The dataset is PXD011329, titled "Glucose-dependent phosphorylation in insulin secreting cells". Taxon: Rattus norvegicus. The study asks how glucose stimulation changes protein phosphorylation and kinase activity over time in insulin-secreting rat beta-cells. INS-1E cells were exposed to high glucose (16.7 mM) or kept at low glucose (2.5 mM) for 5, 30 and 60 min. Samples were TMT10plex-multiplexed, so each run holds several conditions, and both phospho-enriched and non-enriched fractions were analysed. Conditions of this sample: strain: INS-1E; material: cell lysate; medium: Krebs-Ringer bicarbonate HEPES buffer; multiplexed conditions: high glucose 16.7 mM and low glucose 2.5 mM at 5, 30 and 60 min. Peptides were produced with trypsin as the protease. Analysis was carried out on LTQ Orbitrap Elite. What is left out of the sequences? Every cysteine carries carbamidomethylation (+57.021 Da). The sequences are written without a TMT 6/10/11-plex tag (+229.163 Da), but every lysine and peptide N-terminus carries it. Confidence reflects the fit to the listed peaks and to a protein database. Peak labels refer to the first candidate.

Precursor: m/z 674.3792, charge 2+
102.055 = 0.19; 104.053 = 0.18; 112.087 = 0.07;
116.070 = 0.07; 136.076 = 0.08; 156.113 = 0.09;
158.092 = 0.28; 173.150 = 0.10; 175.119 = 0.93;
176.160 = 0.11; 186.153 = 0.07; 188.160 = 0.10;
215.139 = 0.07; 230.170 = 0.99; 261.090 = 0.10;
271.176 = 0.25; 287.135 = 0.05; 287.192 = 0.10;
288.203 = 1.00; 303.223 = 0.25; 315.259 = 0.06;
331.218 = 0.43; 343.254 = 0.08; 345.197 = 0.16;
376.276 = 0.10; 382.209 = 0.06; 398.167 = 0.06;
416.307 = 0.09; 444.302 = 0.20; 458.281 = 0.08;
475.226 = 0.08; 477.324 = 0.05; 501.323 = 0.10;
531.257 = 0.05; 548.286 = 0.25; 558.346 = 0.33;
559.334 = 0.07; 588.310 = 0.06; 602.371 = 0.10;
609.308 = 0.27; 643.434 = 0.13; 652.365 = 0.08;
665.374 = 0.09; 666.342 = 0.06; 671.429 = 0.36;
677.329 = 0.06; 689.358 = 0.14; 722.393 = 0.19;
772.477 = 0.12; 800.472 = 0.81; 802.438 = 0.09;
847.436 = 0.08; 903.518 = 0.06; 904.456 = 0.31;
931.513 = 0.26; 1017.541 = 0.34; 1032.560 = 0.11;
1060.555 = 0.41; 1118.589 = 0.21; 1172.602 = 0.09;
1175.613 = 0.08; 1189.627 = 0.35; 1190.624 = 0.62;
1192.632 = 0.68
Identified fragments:
  175.119 y1 +R
  288.203 y2 +L
  548.286 y4 +ME
  677.329 y5 +E
  847.436 y7 +GL
  904.456 y8 +G
  1017.541 y9 +L
  331.218 b1 +T
  444.302 b2 +L
  501.323 b3 +G
  558.346 b4 +G
  671.429 b5 +L
  800.472 b6 +E
  931.513 b7 +M
  1060.555 b8 +E
  158.092 y1-17
  271.176 y2-17
  531.257 y4-17
  303.223 a1
  416.307 a2
  643.434 a5
  772.477 a6
  903.518 a7
  1032.560 a8
  665.374 precursor-18(2+)
  261.090 internal EM
  102.055 imm. E
  104.053 imm. M
  112.087 imm. R-17
  230.170 intact tag
Putative peptide: TLGGLEMELR
Reliability: confident, 99%
Mods: only the fixed ones
Elemental formula: C55[13C]4H103N14[15N]O18S
Precursor error: +0.6 ppm
Protein match: Hypoxia up-regulated protein 1 (Hyou1, Q63617)
Location: 269-278
Taxon: Rattus norvegicus
Observed mass: 1346.744 Da
Order not shown by the fragments: none